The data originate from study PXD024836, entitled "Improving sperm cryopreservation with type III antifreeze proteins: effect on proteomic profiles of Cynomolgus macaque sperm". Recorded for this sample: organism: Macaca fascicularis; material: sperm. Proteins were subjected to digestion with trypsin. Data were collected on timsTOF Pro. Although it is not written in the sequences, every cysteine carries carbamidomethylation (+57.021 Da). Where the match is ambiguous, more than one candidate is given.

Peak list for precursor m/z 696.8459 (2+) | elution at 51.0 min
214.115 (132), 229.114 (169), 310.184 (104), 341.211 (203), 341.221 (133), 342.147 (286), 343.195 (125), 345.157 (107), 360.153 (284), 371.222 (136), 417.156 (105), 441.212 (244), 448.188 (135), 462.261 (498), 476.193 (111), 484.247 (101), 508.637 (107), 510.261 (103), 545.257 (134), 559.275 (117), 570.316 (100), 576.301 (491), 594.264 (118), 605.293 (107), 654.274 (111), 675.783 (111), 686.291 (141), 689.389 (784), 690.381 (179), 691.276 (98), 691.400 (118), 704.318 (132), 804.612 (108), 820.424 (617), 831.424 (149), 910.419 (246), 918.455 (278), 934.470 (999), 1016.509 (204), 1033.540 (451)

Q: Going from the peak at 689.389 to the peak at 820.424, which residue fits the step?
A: The step is 131.035; methionine (M) has residue mass 131.040 and matches it.

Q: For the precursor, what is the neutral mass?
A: (m/z − 1.00728) × 2 = 1391.677 Da.

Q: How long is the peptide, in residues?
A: It contains 12 residues.

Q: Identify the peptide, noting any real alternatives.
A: EVMVNMLNSLSR
Certainty: near certain

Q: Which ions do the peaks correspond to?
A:
m/z 214.115: int. VN
m/z 229.114: b2
m/z 342.147: b3-18
m/z 345.157: int. MVN
m/z 360.153: b3
m/z 441.212: b4-18
m/z 462.261: y4
m/z 476.193: int. MVNM
m/z 559.275: y5-17
m/z 576.301: y5
m/z 686.291: b6-18
m/z 689.389: y6
m/z 704.318: b6
m/z 820.424: y7
m/z 934.470: y8
m/z 1016.509: y9-17
m/z 1033.540: y9

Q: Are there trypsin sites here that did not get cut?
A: The peptide contains none.

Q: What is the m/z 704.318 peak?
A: You are looking at b6 at m/z 704.318, which corresponds to the first 6 residues (EVMVNM), charge 1+.

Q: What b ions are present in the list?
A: b2, b3 and b6.

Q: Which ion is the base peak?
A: That peak, m/z 934.470, is y8: the last 8 residues (NMLNSLSR), charge 1+.